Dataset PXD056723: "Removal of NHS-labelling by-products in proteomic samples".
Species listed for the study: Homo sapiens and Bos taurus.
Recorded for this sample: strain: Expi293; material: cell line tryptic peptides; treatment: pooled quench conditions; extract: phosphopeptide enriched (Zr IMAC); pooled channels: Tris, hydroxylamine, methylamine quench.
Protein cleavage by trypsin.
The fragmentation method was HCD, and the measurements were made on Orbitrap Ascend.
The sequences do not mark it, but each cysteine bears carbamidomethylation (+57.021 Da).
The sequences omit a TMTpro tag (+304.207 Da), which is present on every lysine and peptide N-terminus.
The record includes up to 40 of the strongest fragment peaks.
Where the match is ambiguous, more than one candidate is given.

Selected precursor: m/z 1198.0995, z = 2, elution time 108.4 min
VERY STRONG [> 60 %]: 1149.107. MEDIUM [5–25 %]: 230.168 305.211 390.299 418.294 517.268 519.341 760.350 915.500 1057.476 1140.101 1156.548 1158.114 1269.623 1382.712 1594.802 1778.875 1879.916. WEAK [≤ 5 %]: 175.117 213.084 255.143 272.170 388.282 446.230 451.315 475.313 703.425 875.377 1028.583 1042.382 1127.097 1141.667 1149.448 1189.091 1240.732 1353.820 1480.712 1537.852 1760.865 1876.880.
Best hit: LTPSPDIIVLS(+79.97)DNEASSPR
Probability correct: 99%
Mods: phosphorylation on S11 | Monoisotopic mass: 2394.2004 Da | Mass error: -6.7 ppm | Share of listed intensity explained: 88% | Cleavages seen: 14 of 18 | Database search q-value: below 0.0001 | Residues the ladder does not order: P3-S4, P5-D6, N13-E14
Fragment assignments: 175.117 (y1), 213.084 (internal PD), 255.143 (y2-NH3), 272.170 (y2), 305.211 (cleaved tag), 390.299 (a1), 418.294 (b1), 446.230 (y4), 517.268 (y5), 519.341 (b2), 703.425 (b4), 760.350 (y7), 875.377 (y8), 915.500 (b6), 1028.583 (b7), 1042.382 (y9), 1057.476 (y10-H3PO4), 1141.667 (b8), 1149.107 (prec-H3PO4²⁺), 1156.548 (y11-H3PO4), 1189.091 (prec-H2O²⁺), 1240.732 (b9), 1269.623 (y12-H3PO4), 1353.820 (b10), 1382.712 (y13-H3PO4), 1537.852 (b12-H3PO4), 1594.802 (y15-H3PO4), 1778.875 (y17-H3PO4), 1879.916 (y18-H3PO4)